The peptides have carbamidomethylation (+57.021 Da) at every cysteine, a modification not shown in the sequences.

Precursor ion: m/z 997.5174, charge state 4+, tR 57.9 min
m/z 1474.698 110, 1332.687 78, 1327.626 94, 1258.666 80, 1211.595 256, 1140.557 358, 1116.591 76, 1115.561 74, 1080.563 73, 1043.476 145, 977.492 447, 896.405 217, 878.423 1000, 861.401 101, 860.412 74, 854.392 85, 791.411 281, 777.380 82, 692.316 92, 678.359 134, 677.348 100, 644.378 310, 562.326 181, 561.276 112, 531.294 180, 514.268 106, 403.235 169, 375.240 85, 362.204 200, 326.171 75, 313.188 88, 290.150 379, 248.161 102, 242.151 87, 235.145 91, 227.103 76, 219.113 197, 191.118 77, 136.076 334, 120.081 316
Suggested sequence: AFALQIFPEVAAQEEILSISKDDFIAYVSNDSLNTK [fairly confident, 90%]
Theoretical neutral mass: 3986.0201 Da; Organism: Homo sapiens
Explained peaks: 878.423 y8; 977.492 y9; 290.150 b3; 1140.557 y10; 136.076 imm(Y); 120.081 imm(F); 644.378 b6; 1211.595 y11; 362.204 y3; 219.113 b2; 562.326 y5; 531.294 b5; 403.235 b4; 514.268 b5-NH3; 248.161 y2; 861.401 y8-NH3; 677.348 y6; 313.188 int ALQ; 242.151 int LQ; 375.240 a4; 191.118 a2; 227.103 int PE; 326.171 int PEV; 1115.561 y20^2; 860.412 y8-H2O

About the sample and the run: Sample organism: Homo sapiens. Digestion of the proteins employed trypsin. Fragmented by HCD.